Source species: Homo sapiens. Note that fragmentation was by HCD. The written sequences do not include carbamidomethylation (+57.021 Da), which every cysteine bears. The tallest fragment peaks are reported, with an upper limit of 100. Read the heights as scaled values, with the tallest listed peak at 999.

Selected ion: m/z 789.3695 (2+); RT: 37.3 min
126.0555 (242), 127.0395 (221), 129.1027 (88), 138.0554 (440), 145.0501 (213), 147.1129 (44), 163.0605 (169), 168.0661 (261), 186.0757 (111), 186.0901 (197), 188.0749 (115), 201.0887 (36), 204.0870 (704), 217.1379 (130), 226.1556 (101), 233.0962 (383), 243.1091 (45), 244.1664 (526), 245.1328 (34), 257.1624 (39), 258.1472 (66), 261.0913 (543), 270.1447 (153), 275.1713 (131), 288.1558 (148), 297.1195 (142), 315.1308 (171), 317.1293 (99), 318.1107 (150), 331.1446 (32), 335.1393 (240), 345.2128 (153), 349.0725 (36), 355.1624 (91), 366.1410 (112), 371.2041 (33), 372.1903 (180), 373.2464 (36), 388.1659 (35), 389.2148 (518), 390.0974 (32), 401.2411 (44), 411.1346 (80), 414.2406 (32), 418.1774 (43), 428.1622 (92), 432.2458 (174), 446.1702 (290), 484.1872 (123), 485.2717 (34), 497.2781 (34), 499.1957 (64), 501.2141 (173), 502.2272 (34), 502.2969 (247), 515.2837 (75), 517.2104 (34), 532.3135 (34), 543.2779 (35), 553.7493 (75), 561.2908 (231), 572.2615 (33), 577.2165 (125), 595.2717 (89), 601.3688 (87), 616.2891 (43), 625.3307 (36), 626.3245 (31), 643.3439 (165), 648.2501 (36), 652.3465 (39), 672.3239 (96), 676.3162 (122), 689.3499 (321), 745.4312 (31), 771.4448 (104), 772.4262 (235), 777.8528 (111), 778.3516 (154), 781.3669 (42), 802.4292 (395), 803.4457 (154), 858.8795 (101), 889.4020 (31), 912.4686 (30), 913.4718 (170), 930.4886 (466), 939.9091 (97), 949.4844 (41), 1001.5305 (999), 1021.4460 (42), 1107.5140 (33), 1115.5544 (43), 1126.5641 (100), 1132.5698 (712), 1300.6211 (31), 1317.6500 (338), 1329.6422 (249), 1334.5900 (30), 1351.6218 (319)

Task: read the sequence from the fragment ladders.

The precursor ion at m/z 789.3695 carries charge 2+, so its neutral mass is 1576.724 Da.

y ladder, starting at 19.018 for water plus a proton, read from the C-terminus:
y1 147.1129: +128.0951 = K
y2 244.1664: +97.0535 = P
y3 345.2128: +101.0464 = T
y4 432.2458: +87.0330 = S
y5 561.2908: +129.0450 = E
y6 689.3499: +128.0591 = Q
y7 802.4292: +113.0793 = L/I
y8 930.4886: +128.0594 = Q
y9 1001.5305: +71.0419 = A
y10 1132.5698: +131.0393 = M
y12 1317.6500: +185.0802 = tentatively A + N, or G + Q, order unknown
Final y -> MH+: 260.08 = tentatively E + M, order unknown

b series (read from the N-terminus; start 1.007, a proton):
b2 261.0913: +260.0840 = tentatively E + M, order unknown
b3 318.1107: +57.0194 = G
b4 446.1702: +128.0595 = Q
b5 577.2165: +131.0463 = M
b6 648.2501: +71.0336 = A
b8 889.4020: +241.1519 = tentatively L/I + Q, order unknown
b ion 1334.5900: +445.1880 = residues not identified by this step
From the end of the b ladder to the whole peptide (MH+, less water): 225.13 = tentatively K + P, or P + Q, order unknown

That gives <gap 260.0840>GQMAQLQESTPK; these steps do not settle the rest. Mass does not tell L from I, so L stands for either.

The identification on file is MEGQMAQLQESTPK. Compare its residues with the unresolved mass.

- ME: calculated 260.083, observed 260.0840
Whole peptide: calculated 1576.723 Da, measured 1576.724.

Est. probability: 0.99
Annotated peaks:
147.1129	y1
244.1664	y2
345.2128	y3
432.2458	y4
561.2908	y5
689.3499	y6
802.4292	y7
930.4886	y8
1001.5305	y9
1132.5698	y10
1317.6500	y12
261.0913	b2
318.1107	b3
446.1702	b4
577.2165	b5
648.2501	b6
889.4020	b8
1334.5900	b12
129.1027	y1-H2O
226.1556	y2-H2O
414.2406	y4-H2O
543.2779	y5-H2O
672.3239	y6-NH3
912.4686	y8-H2O
913.4718	y8-NH3
1115.5544	y10-NH3
1300.6211	y12-NH3
428.1622	b4-H2O
233.0962	a2
418.1774	a4
297.1195	internal-EGQ-H2O
315.1308	internal-EGQ
317.1293	internal-GQM
331.1446	internal-QMA
388.1659	internal-GQMA